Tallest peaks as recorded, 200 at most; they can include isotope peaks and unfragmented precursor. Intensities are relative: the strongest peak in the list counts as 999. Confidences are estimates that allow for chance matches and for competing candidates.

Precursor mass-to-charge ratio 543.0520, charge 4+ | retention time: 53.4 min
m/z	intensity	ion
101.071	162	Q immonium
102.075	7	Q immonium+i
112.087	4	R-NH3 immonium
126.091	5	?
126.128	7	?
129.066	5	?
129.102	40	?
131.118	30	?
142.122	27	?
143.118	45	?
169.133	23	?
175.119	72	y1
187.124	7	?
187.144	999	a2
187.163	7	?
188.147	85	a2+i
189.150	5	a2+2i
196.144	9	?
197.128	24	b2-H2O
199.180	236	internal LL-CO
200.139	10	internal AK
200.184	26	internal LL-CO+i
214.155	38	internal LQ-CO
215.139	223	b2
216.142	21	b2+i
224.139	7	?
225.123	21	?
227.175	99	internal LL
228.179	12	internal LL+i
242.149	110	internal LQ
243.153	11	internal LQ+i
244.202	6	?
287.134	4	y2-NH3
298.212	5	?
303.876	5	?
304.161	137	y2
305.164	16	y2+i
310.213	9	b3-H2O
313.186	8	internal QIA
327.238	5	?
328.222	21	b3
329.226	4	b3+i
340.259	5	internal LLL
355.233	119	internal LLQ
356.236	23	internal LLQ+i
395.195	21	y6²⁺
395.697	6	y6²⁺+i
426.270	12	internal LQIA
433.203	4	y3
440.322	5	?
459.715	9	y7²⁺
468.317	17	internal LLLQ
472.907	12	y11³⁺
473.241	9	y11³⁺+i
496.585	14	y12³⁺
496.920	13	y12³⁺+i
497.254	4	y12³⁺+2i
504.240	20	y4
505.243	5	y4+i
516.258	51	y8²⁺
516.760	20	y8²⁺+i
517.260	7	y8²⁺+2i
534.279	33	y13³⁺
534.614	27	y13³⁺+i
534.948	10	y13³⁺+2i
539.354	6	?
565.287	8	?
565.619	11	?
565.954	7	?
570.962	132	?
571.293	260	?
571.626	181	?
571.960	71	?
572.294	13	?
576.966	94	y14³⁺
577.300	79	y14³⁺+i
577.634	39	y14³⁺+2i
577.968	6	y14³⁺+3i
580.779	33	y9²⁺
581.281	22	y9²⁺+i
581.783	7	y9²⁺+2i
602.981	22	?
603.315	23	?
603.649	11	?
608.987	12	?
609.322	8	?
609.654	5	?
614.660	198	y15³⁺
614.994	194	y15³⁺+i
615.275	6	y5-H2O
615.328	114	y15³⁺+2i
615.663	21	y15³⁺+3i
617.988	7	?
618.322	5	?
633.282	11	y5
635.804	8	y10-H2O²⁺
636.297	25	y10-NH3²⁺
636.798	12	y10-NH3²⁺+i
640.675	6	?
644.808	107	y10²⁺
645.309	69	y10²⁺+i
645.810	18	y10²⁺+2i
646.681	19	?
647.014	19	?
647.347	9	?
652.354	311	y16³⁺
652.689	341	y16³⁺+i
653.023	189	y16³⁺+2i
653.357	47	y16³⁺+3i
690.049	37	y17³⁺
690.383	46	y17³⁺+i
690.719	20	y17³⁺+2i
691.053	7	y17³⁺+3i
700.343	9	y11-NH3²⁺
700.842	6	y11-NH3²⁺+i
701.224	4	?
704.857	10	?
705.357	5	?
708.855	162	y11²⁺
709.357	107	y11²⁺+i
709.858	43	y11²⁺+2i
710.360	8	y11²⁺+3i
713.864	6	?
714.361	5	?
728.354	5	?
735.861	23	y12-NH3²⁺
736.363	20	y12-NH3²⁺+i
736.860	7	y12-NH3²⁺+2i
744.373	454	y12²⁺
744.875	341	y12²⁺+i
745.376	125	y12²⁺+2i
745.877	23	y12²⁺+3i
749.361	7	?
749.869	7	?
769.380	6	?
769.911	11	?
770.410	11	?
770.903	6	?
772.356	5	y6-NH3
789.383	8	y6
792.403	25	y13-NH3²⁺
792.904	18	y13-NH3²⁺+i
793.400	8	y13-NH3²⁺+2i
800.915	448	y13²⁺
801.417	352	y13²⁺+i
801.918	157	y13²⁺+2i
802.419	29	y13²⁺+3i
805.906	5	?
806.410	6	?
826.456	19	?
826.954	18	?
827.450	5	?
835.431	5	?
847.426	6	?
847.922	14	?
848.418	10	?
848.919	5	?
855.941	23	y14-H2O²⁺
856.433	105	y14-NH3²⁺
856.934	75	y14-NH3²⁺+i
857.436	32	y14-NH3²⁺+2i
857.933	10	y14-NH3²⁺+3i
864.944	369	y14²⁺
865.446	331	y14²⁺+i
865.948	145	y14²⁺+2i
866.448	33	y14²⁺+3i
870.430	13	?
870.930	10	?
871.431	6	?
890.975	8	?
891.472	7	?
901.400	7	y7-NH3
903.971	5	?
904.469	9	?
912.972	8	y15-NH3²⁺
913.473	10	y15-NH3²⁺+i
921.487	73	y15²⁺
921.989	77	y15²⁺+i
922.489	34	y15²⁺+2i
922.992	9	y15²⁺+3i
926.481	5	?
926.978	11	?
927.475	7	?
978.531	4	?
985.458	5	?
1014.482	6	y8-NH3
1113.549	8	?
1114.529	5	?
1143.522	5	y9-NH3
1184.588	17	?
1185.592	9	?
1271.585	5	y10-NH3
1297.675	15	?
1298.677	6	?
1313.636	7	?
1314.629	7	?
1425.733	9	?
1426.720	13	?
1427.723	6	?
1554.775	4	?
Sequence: TLLLQIAKQELEREAEER (prob. 0.99)
Modified residues: none; Elemental formula: C93H161N27O32; Calculated mass: 2168.1801 Da; Matched intensity: 85%; Backbone bonds with an ion: 17 of 17; Protein match: Troponin I, cardiac muscle (TNNI3, P19429); Species: Homo sapiens; Measured neutral mass: 2168.179 Da; Stretches of unproven order: none

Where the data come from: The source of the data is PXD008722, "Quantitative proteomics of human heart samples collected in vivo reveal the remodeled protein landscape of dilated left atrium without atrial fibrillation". Derived from Homo sapiens. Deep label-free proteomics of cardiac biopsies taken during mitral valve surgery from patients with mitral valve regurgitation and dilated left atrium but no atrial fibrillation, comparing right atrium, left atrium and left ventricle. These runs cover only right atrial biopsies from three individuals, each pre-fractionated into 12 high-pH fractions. Peptides were generated by digestion with trypsin. Peptides were fragmented with HCD and the spectra were recorded on Q Exactive.